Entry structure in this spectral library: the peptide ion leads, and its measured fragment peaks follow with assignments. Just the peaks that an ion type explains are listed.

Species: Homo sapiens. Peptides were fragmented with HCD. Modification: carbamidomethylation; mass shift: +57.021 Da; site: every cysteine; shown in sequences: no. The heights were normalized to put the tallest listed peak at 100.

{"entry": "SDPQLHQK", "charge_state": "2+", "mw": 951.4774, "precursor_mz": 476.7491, "moz": [110.073, 129.104, 130.088, 147.114, 175.073, 198.126, 203.068, 226.121, 251.153, 257.164, 258.147, 266.128, 275.174, 339.207, 367.209, 375.720, 379.214, 412.234, 428.184, 433.232, 525.320, 541.270, 604.326, 636.354, 653.380, 678.330, 733.412, 750.433], "relInt": [4, 4, 2, 4, 13, 2, 13, 11, 2, 4, 6, 3, 6, 4, 7, 100, 3, 11, 2, 3, 15, 2, 7, 5, 10, 1, 2, 36], "ann": ["H immonium", "y1-H2O", "y1-NH3", "y1", "a2", "internal PQ-CO", "b2", "internal PQ", "internal LH", "y2-H2O", "y2-NH3", "internal HQ", "y2", "internal PQL", "y6-NH3²⁺", "y6²⁺", "internal QLH", "y3", "b4", "y7²⁺", "y4", "b5", "internal PQLHQ", "y5-NH3", "y5", "b6", "y6-NH3", "y6"]}
Probability correct: 99%

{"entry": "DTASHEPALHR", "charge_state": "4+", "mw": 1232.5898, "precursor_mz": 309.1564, "moz": [110.073, 141.104, 156.595, 169.100, 175.121, 189.090, 213.138, 217.085, 225.101, 249.102, 267.112, 278.127, 287.160, 294.169, 295.155, 296.140, 297.183, 312.181, 316.171, 339.849, 340.184, 352.699, 354.144, 425.183, 425.266, 430.235, 451.198, 496.305, 593.358, 722.406], "relInt": [55, 5, 19, 5, 52, 32, 12, 4, 27, 7, 19, 5, 40, 6, 6, 5, 34, 100, 23, 18, 20, 26, 18, 22, 61, 8, 4, 24, 63, 8], "ann": ["H immonium", "internal PA-CO", "y2²⁺", "internal PA", "y1", "a2", "y3²⁺", "b2", "internal SH", "internal HE-H2O", "internal HE", "internal ASH-H2O", "y7³⁺", "y2-H2O", "y2-NH3", "internal ASH", "y5²⁺", "y2", "y8³⁺", "y9³⁺", "y9³⁺ M+1", "y6-H2O²⁺", "internal SHE", "internal ASHE", "y3", "y7²⁺", "internal SHEP", "y4", "y5", "y6"]}
Probability correct: 99%

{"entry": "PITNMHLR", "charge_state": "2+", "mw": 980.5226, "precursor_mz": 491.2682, "moz": [110.072, 157.109, 175.119, 183.149, 211.144, 215.139, 216.098, 251.149, 288.204, 382.193, 386.202, 425.262, 482.260, 484.199, 556.304, 670.341, 753.375, 754.367, 771.393, 789.409, 884.475], "relInt": [7, 2, 28, 100, 18, 3, 3, 2, 9, 2, 3, 12, 4, 3, 10, 20, 4, 9, 98, 2, 22], "ann": ["H immonium", "y1-H2O", "y1", "a2", "b2", "internal IT", "internal TN", "internal HL", "y2", "internal MHL", "y6²⁺", "y3", "prec-H2O²⁺", "internal TNMH", "y4", "y5", "y6-H2O", "y6-NH3", "y6", "b7-H2O", "y7"]}
Probability correct: 99%

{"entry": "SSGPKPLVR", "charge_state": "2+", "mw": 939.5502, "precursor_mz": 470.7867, "moz": [127.088, 147.078, 155.083, 157.063, 158.094, 175.073, 175.121, 211.147, 214.085, 226.158, 274.192, 283.179, 355.243, 383.754, 418.264, 427.271, 461.781, 484.329, 612.426, 709.484, 766.495], "relInt": [4, 5, 11, 2, 3, 5, 34, 2, 6, 30, 4, 12, 15, 54, 3, 31, 27, 100, 11, 19, 23], "ann": ["internal GP-CO", "a2", "internal GP", "b2-H2O", "y1-NH3", "b2", "y1", "internal PL", "b3-H2O", "internal PK", "y2", "internal GPK", "y6²⁺", "y7²⁺", "y8-H2O²⁺", "y8²⁺", "prec-H2O²⁺", "y4", "y5", "y6", "y7"]}
Probability correct: 99%